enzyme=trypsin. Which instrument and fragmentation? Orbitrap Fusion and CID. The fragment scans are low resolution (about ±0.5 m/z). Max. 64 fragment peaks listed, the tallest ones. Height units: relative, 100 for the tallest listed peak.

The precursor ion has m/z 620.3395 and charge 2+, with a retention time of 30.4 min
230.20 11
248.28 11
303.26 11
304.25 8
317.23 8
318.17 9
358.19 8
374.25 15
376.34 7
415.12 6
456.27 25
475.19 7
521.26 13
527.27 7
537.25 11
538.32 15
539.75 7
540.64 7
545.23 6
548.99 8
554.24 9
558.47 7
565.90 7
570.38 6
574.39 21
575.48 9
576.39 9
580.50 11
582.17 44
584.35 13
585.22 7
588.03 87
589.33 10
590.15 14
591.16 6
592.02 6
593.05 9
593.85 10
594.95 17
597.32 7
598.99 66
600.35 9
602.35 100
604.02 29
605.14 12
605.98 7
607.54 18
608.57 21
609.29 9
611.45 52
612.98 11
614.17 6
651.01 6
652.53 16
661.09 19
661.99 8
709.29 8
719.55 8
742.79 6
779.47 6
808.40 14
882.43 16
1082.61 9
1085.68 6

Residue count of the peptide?
It contains 8 residues.

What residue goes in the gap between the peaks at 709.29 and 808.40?
Spacing 99.11 -> valine (V), residue mass 99.07.

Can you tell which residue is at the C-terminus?
That is arginine (R).

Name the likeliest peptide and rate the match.
[TMT6plex]-QYMGVSK[Acetyl]R 0.99

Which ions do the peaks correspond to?
ion	m/z
b1	358.19
y3-NH3	415.12
b2	521.26
y5-H2O	570.38
precursor-H2O++	611.45
b4	709.29
b5	808.40
y7	882.43

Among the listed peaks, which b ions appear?
b1, b2, b4 and b5.

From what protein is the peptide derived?
U3 small nucleolar RNA-associated protein 4 homolog (UTP4, Q969X6), residues 187 to 194.

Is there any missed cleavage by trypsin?
Zero missed sites.